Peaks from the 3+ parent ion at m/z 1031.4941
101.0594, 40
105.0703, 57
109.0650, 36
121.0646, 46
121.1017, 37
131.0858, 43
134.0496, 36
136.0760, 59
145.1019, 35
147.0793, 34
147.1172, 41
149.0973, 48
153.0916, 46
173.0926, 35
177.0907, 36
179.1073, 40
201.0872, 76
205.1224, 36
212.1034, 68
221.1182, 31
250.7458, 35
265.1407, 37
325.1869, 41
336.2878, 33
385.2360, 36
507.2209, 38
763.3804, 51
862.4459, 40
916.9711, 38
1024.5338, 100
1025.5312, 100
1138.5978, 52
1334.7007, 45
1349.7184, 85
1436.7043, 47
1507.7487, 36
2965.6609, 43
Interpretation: EAEPNAIHPFSDNYASPNIYVVN[Deamidated]DVTSK
Confidence: 0.80
Annotated peaks:
| m/z | ion |
|---|---|
| 1025.53 | y9 |
| 1349.72 | y12 |
| 201.09 | b2 |
| 136.08 | immonium Y |
| 1138.60 | y10 |
| 763.38 | y7 |
| 1436.70 | y13 |
| 325.19 | internal PNI |
| 862.45 | y8 |
| 1507.75 | y14 |
| 173.09 | a2 |

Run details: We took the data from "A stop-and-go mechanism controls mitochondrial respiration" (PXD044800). The analysed material came from Saccharomyces cerevisiae. The study asks how assembly of respiratory complex IV and ATP synthase (complex V) is coordinated in yeast mitochondria, identifying the protein Mra1 as a brake on complex IV assembly. Mitochondria from wild-type and knockout yeast were analysed by complexome profiling (blue-native gel slices) and by differential label-free proteomics of triplicate mitochondrial preparations. The peptides result from digestion with trypsin. Spectra were acquired on Orbitrap Exploris 480.